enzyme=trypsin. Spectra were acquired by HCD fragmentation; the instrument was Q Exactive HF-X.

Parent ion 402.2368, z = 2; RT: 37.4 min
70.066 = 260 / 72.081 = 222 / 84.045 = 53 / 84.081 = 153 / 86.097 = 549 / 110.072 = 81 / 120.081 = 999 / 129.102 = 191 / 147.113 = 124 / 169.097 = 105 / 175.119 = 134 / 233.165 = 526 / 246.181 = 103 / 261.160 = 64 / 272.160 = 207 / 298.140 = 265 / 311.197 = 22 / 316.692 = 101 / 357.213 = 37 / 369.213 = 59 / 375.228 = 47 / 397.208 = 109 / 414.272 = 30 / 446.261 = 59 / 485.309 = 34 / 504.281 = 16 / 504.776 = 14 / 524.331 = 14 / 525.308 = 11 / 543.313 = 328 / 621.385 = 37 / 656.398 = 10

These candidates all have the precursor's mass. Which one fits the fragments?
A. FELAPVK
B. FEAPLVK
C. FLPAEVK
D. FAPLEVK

C (FLPAEVK). Looking at matched b and y ions, we get 4 for A, 3 for B, 8 for C and 4 for D.

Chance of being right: 0.99
Fragment matches: 147.113 = y1; 246.181 = y2; 375.228 = y3; 446.261 = y4; 543.313 = y5; 272.160 = y5^2+; 656.398 = y6; 261.160 = b2; 129.102 = y1-H2O; 357.213 = y3-H2O; 525.308 = y5-H2O; 233.165 = a2; 169.097 = int(PA); 298.140 = int(PAE); 397.208 = int(PAEV); 70.066 = immonium P; 72.081 = immonium V; 84.045 = immonium E-H2O; 84.081 = immonium K-NH3; 86.097 = immonium L/I; 120.081 = immonium F